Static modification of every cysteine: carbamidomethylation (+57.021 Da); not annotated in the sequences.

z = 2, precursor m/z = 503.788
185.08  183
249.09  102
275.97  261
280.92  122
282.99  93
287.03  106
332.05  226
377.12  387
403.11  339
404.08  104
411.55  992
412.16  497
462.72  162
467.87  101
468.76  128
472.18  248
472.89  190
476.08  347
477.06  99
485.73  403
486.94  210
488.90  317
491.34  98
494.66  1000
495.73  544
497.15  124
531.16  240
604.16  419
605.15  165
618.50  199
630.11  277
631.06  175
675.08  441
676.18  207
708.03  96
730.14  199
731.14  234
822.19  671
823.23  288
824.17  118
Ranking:
- ALFAQVTTR: 99%
Theoretical neutral mass: 1005.5607 Da
Matched intensity: 62%
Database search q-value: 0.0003
Order taken from the database: A1-L2, T8-R9
Peak annotations:
185.08  183 b2+
249.09  102 ?
275.97  261 y2+
280.92  122 ?
282.99  93 ?
287.03  106 ?
332.05  226 b3+
377.12  387 y3+
403.11  339 b4+
404.08  104 b4+ isotope
411.55  992 y7++
412.16  497 ?
462.72  162 ?
467.87  101 ?
468.76  128 ?
472.18  248 ?
472.89  190 ?
476.08  347 y4+
477.06  99 y4+ isotope
485.73  403 ?
486.94  210 ?
488.90  317 ?
491.34  98 ?
494.66  1000 precursor-H2O++
495.73  544 ?
497.15  124 ?
531.16  240 b5+
604.16  419 y5+
605.15  165 y5+ isotope
618.50  199 ?
630.11  277 b6+
631.06  175 ?
675.08  441 y6+
676.18  207 y6+ isotope
708.03  96 ?
730.14  199 ?
731.14  234 b7+
822.19  671 y7+
823.23  288 y7+ isotope
824.17  118 ?

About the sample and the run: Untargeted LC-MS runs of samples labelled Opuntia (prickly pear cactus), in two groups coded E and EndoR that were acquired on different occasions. Protein digestion was performed with trypsin. Fragment ions were generated by CID. Expect fragment mass errors of up to 0.5 m/z.